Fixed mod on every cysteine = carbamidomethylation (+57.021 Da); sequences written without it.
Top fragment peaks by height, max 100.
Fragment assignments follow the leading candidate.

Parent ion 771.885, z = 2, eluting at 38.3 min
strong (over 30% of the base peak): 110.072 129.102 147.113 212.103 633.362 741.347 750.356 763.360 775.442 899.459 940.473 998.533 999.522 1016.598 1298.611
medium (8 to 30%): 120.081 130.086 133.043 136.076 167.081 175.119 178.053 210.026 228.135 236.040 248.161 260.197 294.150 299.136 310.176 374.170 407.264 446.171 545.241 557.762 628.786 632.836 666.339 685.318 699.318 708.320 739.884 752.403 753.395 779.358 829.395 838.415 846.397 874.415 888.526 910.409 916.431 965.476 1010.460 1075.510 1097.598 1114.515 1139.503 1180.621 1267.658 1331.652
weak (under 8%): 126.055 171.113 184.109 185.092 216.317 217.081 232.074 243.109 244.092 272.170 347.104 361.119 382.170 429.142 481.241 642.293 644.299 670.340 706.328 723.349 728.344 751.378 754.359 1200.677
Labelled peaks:
147.11  y1 +K
260.20  y2 +L
407.26  y3 +F
633.36  y5 +PE
899.46  y7 +EH
998.53  y8 +V
1097.60  y9 +V
1331.65  y11 +SM(ox)
666.34  y11^2
723.35  y12^2 +N
212.10  b2 +PN
299.14  b3 +S
446.17  b4 +M(ox)
545.24  b5 +V
644.30  b6 +V
910.41  b8 +EH
642.29  b11^2 +PEF
129.10  y1-H2O
130.09  y1-NH3
752.40  y6-H2O
753.40  y6-NH3
382.17  b4-CH4SO
429.14  b4-NH3
481.24  b5-CH4SO
184.11  a2
739.88  precursor-CH4SO^2
763.36  precursor-NH3^2
374.17  internal PEF
110.07  imm(H)
120.08  imm(F)
Proposed sequence: PNSM(ox)VVEHPEFLK - secure, 99%
Calculated monoisotopic mass: 1541.7548 Da | Bond coverage: 10 of 12 | Measured neutral mass: 1541.755 Da | Residues whose order the peaks leave open: E7-H8, P9-E10

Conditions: The material is from Homo sapiens. Plasma proteomics of biologic-naive axial spondyloarthritis patients before and during treatment with the TNF inhibitor adalimumab, sampled at baseline, day 3-5, week 2 and week 14. Patients were classified as responders or non-responders by ASAS20 at week 14 to find markers of treatment effect and response. Sample conditions: material: depleted plasma; treatment: adalimumab; clinical group: axial spondyloarthritis, non-responder. Digested with trypsin. The mass spectrometer was Q Exactive HF.